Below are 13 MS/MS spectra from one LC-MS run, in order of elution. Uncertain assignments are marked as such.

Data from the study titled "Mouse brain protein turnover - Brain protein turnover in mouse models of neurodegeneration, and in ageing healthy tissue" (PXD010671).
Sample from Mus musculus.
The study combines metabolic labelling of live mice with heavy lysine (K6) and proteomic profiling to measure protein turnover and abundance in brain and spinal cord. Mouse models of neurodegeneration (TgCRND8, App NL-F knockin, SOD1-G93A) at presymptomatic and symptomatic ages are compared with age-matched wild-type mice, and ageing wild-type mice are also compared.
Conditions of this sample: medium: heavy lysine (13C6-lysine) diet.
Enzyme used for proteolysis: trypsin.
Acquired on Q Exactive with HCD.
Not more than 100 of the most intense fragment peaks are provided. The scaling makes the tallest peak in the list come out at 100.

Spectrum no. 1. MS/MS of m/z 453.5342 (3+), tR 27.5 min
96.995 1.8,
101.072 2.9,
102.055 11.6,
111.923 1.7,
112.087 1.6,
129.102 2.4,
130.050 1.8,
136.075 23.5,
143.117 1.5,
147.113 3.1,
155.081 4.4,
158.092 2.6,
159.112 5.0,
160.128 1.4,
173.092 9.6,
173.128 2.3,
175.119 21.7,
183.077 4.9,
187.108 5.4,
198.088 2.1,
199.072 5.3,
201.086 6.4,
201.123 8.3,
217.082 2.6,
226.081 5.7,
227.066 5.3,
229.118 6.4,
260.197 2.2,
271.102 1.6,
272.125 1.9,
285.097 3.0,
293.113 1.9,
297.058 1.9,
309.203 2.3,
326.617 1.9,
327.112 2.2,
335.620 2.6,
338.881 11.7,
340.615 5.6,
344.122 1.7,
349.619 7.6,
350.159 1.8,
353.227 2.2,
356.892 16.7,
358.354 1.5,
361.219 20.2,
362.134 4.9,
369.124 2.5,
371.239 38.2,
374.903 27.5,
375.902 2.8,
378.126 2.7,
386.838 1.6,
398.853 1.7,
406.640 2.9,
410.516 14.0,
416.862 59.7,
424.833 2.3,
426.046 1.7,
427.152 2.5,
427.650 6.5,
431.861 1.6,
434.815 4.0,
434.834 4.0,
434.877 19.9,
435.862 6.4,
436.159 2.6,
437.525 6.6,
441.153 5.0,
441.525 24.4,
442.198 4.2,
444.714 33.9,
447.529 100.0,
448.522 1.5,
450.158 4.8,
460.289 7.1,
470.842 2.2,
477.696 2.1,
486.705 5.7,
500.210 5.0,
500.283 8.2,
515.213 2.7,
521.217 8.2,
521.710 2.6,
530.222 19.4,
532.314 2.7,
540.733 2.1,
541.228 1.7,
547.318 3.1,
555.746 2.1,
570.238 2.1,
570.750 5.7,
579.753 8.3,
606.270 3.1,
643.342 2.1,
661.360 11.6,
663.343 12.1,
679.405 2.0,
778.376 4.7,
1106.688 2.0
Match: EAVSSGEGGSVSVR plus a calcium ion in place of two protons (+37.947 Da), site not determined (good, 90%)
Protein's organism: Mus musculus
Peak annotations:
mz,ion
102.055,a1
112.087,R-NH3 immonium
158.092,y1-NH3
173.092,a2
175.119,y1
183.077,b2-H2O
201.086,b2
361.219,y3
386.838,y12 3+
410.516,y13 3+
447.529,p-H2O 3+
460.289,y4
477.696,y10-H2O 2+
486.705,y10 2+
521.217,y11-H2O 2+
521.710,y11-NH3 2+
530.222,y11 2+
547.318,y5
570.750,y12-H2O 2+
579.753,y12 2+
606.270,y13-H2O 2+
643.342,y7-H2O
661.360,y7

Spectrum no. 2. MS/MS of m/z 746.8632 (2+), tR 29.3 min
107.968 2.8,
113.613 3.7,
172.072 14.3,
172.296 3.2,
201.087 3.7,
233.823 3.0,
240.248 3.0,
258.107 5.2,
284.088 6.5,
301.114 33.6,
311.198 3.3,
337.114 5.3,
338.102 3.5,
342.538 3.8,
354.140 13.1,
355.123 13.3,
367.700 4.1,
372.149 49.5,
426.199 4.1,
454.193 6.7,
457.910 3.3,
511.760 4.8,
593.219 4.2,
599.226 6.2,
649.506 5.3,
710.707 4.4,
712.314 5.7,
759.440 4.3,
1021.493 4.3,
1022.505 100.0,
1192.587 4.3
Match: NGEAVPEDEQISAK[+6.0201] (good, 90%)
Modifications: a heavy SILAC label on K14; Intensity explained: 80%
Peak annotations:
mz,ion
172.072,b2
201.087,int. EA
258.107,int. EQ
284.088,b3-NH3
301.114,b3
311.198,y3
354.140,b4-H2O
355.123,b4-NH3
372.149,b4
454.193,b5-NH3
511.760,y9 2+
599.226,int. PEDEQ
712.314,int. PEDEQI
1022.505,y9

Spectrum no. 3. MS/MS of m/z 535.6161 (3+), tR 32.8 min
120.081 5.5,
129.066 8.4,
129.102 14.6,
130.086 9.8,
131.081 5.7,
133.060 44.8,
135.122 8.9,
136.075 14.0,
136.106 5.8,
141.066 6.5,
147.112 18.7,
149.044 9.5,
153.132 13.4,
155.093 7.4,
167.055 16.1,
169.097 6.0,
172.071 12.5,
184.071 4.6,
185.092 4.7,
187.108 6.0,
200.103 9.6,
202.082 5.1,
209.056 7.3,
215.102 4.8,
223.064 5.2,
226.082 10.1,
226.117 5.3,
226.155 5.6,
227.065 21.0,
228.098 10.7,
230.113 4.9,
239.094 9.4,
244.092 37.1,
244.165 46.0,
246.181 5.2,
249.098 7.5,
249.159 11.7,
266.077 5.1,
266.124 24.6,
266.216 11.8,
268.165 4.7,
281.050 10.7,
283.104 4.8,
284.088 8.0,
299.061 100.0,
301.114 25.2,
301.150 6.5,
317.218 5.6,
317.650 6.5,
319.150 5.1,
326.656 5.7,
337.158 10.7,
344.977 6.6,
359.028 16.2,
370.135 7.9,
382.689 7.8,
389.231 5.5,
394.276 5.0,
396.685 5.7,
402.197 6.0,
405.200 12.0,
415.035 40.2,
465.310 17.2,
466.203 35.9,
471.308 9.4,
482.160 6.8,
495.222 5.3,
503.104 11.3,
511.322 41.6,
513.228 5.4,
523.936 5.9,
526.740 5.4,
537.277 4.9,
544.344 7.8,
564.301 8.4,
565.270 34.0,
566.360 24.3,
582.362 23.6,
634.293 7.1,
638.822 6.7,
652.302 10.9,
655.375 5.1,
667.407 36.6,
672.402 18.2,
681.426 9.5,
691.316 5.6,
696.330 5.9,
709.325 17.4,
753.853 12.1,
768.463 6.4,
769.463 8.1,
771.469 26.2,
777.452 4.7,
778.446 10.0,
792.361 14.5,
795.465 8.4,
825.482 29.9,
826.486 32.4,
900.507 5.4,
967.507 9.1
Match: HQAEVSGTQTTAQLK[+6.0201] (firm, 99%)
Modifications: a heavy SILAC label on K15; Intensity explained: 27%; Protein's organism: Mus musculus
Peak annotations:
mz,ion
135.122,y1-H2O
136.106,y1-NH3
153.132,y1
249.098,b2-NH3
266.124,b2
266.216,y2
301.150,int. TAQ
317.650,b6-H2O 2+
319.150,b3-H2O
326.656,b6 2+
337.158,b3
389.231,y7-H2O 2+
394.276,y3
396.685,b8-H2O 2+
402.197,int. QTTA
465.310,y4
466.203,b4
537.277,a5
565.270,b5
566.360,y5
634.293,b6-H2O
652.302,b6
667.407,y6
691.316,b7-H2O
709.325,b7
777.452,y7-H2O
792.361,b8-H2O
795.465,y7

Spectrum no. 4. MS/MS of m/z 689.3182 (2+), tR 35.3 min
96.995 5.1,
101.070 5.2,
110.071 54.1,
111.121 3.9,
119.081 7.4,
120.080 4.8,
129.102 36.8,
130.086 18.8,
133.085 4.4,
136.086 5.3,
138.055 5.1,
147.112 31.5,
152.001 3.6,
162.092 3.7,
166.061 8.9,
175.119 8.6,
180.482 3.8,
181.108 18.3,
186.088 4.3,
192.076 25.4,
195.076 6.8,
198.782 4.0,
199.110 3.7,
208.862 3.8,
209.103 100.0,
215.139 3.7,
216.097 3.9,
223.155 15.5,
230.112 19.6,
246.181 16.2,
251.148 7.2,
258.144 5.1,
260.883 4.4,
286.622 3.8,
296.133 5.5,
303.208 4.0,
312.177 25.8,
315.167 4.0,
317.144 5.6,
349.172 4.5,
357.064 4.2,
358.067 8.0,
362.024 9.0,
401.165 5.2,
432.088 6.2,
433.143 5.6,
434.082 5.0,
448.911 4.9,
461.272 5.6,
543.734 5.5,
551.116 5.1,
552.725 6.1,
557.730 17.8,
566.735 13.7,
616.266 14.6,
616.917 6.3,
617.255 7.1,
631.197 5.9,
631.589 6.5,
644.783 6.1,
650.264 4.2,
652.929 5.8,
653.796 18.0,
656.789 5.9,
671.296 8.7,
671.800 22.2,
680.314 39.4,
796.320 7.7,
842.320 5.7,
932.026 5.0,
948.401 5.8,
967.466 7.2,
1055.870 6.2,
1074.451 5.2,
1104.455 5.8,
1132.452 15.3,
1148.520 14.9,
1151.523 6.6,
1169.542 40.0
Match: AHSDGGDGVVSQVK and a sodium ion in place of a proton (+21.982 Da), position not fixed by the fragments (good, 90%)
Protein's organism: Mus musculus
Peak annotations:
mz,ion
101.070,Q immonium
110.071,H immonium
129.102,y1-H2O
130.086,y1-NH3
147.112,y1
181.108,a2
209.103,b2
216.097,int. SQ
246.181,y2
296.133,b3
315.167,int. VSQ
461.272,y4
557.730,b12-H2O 2+
566.735,b12 2+
616.266,b13 2+
653.796,y13 2+
680.314,p-H2O 2+
967.466,y10
1132.452,b12
1151.523,y12-H2O
1169.542,y12

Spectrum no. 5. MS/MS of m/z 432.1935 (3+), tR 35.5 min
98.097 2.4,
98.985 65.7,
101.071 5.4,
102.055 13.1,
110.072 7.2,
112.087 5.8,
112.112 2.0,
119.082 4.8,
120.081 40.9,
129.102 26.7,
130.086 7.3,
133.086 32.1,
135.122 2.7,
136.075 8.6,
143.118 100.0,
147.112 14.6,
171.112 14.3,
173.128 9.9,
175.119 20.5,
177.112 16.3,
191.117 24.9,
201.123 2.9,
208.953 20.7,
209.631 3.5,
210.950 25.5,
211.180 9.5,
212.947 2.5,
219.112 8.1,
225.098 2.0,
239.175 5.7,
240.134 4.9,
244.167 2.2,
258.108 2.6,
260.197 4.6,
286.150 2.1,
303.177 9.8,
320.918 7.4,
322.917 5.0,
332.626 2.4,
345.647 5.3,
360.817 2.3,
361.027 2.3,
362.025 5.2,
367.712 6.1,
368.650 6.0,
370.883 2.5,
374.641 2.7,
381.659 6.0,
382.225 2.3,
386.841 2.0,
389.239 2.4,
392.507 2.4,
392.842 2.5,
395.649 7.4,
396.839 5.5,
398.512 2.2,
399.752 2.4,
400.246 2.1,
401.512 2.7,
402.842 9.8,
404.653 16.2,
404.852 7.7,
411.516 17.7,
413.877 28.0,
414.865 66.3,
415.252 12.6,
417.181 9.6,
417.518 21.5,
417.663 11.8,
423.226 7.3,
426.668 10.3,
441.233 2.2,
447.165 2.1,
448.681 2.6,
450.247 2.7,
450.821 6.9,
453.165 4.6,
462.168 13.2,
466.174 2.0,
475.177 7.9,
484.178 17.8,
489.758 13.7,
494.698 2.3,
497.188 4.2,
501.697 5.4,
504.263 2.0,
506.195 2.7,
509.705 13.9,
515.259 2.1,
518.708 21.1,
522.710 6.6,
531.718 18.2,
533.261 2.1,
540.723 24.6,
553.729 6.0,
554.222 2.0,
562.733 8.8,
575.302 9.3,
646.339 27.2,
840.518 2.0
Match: GIIDSTHTEQR and a calcium ion in place of two protons (+37.947 Da), position not fixed by the fragments (speculative, 30%)
Peak annotations:
mz,ion
101.071,Q immonium
102.055,E immonium
110.072,H immonium
112.087,R-NH3 immonium
143.118,a2
171.112,b2
175.119,y1
286.150,y2-NH3
303.177,y2
381.659,b7 2+
497.188,y8-H2O 2+
506.195,y8 2+
515.259,y4-H2O
533.261,y4
553.729,y9-H2O 2+
554.222,y9-NH3 2+
562.733,y9 2+

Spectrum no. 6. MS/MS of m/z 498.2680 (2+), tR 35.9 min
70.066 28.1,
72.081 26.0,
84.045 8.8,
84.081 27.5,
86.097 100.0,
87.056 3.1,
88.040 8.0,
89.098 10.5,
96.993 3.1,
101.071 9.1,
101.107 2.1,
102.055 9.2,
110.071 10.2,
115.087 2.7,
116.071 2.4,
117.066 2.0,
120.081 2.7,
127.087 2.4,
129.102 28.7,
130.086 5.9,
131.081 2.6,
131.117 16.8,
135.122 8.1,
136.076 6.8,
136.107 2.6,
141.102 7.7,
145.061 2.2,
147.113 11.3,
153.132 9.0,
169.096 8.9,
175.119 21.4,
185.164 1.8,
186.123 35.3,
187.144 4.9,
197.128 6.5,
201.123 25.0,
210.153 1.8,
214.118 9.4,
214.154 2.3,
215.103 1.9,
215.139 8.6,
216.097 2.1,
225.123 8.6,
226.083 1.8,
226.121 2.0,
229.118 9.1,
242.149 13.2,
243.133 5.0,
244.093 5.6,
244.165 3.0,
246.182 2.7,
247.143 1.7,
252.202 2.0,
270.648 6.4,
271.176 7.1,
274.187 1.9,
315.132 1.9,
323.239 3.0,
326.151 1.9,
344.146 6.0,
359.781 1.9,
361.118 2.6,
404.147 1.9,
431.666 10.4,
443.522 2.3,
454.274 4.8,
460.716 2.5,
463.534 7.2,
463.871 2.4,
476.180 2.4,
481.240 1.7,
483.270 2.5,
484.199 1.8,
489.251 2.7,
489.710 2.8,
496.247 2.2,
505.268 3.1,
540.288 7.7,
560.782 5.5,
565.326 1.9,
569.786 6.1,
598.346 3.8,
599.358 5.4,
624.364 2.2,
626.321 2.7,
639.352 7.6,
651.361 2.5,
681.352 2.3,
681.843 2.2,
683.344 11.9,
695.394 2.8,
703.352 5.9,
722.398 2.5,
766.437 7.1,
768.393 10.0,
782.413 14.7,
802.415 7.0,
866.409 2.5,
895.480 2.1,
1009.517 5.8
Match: NVVAEC[+57.0215]LGK[+6.0201] (fair, 75%)
Peak annotations:
mz,ion
72.081,V immonium
84.045,E-H2O immonium
86.097,L/I immonium
87.056,a1
102.055,E immonium
135.122,y1-H2O
136.107,y1-NH3
153.132,y1
186.123,a2
210.153,y2
214.118,b2
323.239,y3
361.118,int. AEC[+57.0215]
483.270,y4
683.344,y6
782.413,y7

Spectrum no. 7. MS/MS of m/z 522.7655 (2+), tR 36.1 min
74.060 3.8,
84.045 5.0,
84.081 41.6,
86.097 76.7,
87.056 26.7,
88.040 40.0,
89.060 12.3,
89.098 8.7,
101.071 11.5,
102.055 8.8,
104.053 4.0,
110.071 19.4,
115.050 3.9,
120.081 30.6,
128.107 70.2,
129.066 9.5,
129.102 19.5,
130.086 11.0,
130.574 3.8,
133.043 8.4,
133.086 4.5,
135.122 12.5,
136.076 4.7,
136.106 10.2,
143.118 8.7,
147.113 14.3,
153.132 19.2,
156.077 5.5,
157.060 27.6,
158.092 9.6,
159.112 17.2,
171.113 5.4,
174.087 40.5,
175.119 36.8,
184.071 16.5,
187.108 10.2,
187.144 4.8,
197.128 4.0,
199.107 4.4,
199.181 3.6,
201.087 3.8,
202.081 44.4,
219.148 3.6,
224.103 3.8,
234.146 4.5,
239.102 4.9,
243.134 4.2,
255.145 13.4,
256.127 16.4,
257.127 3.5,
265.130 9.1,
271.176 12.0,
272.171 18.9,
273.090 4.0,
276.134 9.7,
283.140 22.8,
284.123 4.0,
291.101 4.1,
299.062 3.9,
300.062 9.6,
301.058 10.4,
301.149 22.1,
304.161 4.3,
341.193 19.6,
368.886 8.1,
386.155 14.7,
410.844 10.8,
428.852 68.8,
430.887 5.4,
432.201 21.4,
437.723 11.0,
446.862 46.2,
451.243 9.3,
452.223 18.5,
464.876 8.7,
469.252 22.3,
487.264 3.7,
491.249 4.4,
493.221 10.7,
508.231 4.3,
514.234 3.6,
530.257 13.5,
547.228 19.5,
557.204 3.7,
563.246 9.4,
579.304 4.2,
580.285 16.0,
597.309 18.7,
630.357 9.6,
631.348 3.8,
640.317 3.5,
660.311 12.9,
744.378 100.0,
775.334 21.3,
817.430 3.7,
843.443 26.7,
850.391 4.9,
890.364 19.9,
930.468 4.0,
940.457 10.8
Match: NSVFQQGMK[+6.0201] (firm, 99%)
Modifications: a heavy SILAC label on K9; Intensity explained: 33%
Peak annotations:
mz,ion
84.045,Q-NH3 immonium
87.056,a1
101.071,Q immonium
104.053,M immonium
120.081,F immonium
135.122,y1-H2O
136.106,y1-NH3
153.132,y1
174.087,a2
184.071,b2-H2O
202.081,b2
283.140,b3-H2O
284.123,b3-NH3
301.149,b3
341.193,y3
451.243,y4-H2O
452.223,y4-NH3
469.252,y4
580.285,y5-NH3
597.309,y5
744.378,y6
843.443,y7
930.468,y8

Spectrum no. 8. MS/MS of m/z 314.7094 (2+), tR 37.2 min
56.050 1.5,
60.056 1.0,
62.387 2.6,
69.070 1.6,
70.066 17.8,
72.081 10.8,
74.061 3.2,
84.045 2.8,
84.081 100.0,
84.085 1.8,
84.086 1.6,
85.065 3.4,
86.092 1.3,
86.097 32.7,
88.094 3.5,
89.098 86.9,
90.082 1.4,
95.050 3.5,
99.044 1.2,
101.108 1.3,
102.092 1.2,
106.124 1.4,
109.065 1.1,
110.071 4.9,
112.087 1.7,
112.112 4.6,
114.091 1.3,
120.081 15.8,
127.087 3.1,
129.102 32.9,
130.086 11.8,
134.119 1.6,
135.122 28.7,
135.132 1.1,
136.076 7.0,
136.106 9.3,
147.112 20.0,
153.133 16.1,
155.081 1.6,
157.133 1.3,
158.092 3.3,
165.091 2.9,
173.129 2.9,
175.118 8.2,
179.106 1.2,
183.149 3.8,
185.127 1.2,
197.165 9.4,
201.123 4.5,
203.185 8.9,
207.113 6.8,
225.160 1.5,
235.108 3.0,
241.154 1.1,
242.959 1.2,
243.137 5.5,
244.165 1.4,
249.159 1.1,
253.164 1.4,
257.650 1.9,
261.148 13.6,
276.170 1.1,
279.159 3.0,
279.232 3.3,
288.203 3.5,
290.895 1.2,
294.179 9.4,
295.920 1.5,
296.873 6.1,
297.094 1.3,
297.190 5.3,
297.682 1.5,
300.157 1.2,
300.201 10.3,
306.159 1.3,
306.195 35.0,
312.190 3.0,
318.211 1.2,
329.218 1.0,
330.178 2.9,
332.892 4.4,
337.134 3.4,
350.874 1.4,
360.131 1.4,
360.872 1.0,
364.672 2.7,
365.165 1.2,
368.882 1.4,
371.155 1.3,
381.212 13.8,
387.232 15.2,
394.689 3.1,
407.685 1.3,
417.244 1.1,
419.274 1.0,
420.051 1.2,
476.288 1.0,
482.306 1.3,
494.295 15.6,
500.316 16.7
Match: none found

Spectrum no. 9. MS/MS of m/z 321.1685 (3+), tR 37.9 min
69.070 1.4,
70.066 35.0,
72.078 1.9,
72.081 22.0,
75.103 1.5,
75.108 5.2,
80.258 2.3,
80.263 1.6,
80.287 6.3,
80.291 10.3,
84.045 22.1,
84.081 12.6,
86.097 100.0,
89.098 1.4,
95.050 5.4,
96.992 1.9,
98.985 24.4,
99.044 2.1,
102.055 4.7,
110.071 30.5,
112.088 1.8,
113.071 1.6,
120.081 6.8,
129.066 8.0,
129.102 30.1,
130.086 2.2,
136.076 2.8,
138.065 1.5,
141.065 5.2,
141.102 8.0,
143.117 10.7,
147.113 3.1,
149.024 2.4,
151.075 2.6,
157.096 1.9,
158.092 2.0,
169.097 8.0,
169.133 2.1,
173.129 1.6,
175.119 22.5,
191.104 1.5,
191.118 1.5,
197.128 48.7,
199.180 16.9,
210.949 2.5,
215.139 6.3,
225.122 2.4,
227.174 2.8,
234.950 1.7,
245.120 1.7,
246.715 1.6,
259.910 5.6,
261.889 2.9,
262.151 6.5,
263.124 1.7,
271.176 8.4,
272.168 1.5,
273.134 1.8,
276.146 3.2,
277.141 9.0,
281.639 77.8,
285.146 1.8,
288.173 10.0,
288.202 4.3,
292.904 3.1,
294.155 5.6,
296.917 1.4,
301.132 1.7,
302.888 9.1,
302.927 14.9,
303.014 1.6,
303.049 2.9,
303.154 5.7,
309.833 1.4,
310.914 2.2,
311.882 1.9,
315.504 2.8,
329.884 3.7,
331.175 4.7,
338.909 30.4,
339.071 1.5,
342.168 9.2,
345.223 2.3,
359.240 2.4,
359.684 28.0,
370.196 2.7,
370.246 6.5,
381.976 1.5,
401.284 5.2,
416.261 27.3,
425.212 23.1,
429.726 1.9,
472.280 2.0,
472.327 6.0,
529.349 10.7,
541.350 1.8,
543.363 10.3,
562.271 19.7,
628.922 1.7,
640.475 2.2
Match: ELGVHYSR via the M+1 peak (firm, 99%)
Modifications: none; Intensity explained: 43%; Protein's organism: Mus musculus
Peak annotations:
mz,ion
72.081,V immonium
84.045,E-H2O immonium
86.097,L/I immonium
102.055,a1
110.071,H immonium
112.088,R-NH3 immonium
136.076,Y immonium
158.092,y1-NH3
175.119,y1
215.139,a2
225.122,b2-H2O
262.151,y2
281.639,y4 2+
294.155,int. GVH
331.175,y5 2+
359.684,y6 2+
425.212,y3
562.271,y4

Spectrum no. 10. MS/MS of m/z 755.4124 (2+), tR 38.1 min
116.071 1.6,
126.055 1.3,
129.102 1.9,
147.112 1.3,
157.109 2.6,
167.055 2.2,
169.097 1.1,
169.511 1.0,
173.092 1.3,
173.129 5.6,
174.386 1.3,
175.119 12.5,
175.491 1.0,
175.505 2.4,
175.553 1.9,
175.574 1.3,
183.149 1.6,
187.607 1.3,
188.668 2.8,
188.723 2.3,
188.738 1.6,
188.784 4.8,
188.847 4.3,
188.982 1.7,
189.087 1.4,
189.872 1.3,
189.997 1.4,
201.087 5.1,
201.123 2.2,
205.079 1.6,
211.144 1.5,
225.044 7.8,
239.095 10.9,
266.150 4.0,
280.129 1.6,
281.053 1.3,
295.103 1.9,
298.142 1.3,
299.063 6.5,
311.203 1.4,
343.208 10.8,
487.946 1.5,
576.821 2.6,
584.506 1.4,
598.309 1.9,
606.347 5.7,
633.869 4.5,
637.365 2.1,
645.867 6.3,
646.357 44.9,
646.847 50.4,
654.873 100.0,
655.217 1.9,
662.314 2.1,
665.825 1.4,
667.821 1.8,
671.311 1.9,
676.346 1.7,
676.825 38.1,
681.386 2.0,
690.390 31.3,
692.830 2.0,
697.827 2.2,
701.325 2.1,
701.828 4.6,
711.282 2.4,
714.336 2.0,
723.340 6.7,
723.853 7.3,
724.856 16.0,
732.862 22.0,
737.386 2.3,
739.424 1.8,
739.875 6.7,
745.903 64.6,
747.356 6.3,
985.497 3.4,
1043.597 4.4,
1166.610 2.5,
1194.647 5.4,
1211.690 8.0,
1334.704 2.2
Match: EAPPASTVSGIRPAR via the M+1 peak (fair, 75%)
Peak annotations:
mz,ion
157.109,y1-H2O
169.097,int. AP
173.092,a2
173.129,int. TV-CO
175.119,y1
189.087,int. ST
201.087,b2
201.123,int. TV
266.150,int. APP
280.129,b3-H2O
298.142,b3
343.208,y3
606.347,y12 2+
645.867,y13-H2O 2+
646.357,y13-NH3 2+
654.873,y13 2+
681.386,y14-H2O 2+
690.390,y14 2+
739.424,y7-NH3
745.903,p-H2O 2+
1043.597,y10
1166.610,b12
1194.647,y12-NH3
1211.690,y12
1334.704,b14

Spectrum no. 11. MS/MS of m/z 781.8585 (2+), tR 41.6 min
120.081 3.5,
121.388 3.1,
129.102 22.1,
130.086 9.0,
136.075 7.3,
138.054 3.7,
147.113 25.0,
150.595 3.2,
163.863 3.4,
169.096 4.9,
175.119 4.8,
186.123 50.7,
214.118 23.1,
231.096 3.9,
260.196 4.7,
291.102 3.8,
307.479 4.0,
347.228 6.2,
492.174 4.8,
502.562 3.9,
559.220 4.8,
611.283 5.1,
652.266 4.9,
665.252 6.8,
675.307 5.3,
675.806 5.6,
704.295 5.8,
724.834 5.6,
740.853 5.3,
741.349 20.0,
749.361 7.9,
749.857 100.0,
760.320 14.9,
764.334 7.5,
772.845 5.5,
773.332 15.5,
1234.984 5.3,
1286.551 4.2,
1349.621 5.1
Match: NVEGQDM[+15.9949]LYQSLK, carrying a sodium ion in place of a proton (+21.982 Da) at an undetermined site (good, 90%)
Peak annotations:
mz,ion
129.102,y1-H2O
130.086,y1-NH3
136.075,Y immonium
147.113,y1
186.123,a2
214.118,b2
260.196,y2
347.228,y3
665.252,b6
675.307,y11 2+
675.806,y11 2+ iso1
724.834,y12 2+
749.857,p-CH4SO 2+
772.845,p-H2O 2+

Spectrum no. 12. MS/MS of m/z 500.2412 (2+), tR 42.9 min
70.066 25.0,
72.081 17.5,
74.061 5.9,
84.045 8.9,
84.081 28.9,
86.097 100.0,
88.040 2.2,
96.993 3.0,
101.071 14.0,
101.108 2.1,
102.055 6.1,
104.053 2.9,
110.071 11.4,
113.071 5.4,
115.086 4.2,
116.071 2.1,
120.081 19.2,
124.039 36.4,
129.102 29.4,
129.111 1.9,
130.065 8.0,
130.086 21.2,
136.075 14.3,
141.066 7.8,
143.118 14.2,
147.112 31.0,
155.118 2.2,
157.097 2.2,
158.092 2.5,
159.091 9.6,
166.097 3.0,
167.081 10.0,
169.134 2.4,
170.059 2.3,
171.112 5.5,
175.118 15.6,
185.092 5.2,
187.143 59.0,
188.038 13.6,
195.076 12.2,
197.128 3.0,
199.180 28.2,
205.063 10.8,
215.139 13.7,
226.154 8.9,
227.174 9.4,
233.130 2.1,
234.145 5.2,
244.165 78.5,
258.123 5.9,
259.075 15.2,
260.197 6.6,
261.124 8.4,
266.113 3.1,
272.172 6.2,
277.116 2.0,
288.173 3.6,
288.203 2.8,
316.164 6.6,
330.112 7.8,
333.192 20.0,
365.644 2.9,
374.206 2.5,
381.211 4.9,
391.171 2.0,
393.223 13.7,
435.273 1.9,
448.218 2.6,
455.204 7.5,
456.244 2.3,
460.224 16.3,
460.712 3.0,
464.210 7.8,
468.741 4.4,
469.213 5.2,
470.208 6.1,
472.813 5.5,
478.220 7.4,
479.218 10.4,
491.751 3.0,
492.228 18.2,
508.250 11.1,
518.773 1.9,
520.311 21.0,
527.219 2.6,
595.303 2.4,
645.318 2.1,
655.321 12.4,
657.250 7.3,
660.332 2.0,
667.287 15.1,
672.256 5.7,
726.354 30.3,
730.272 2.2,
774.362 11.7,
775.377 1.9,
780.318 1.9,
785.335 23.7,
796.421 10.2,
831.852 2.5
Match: TILSDDWK + a sodium ion in place of a proton (+21.982 Da) (site open) (good, 90%)
Protein's organism: Mus musculus
Peak annotations:
mz,ion
74.061,a1
84.081,K-NH3 immonium
86.097,L/I immonium
88.040,D immonium
101.108,K immonium
129.102,y1-H2O
130.086,y1-NH3
147.112,y1
159.091,W immonium
187.143,a2
197.128,b2-H2O
215.139,b2
316.164,y2-NH3
333.192,y2
470.208,y3
667.287,b6
672.256,y5
785.335,y6

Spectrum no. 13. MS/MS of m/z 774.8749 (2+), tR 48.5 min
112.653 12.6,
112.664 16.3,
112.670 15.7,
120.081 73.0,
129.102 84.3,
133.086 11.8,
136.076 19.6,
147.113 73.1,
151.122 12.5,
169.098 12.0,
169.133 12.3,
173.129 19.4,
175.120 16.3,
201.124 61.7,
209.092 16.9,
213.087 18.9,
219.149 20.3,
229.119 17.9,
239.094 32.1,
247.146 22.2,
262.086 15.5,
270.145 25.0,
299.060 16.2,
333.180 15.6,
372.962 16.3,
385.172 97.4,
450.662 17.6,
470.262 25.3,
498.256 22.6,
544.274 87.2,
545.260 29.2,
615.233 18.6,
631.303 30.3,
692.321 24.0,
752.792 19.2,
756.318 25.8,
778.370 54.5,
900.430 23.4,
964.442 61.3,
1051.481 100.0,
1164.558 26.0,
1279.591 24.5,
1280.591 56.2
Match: [+26.0157]-DKDISWFSPNGEK (fair, 80%)
Peak annotations:
mz,ion
120.081,F immonium
129.102,y1-H2O
147.113,y1
173.129,int. IS-CO
201.124,int. IS
229.119,int. DI
270.145,b2
333.180,y3
385.172,b3
470.262,a4
498.256,b4
544.274,y5
631.303,y6
778.370,y7
900.430,b7-H2O
964.442,y8
1051.481,y9
1164.558,y10
1279.591,y11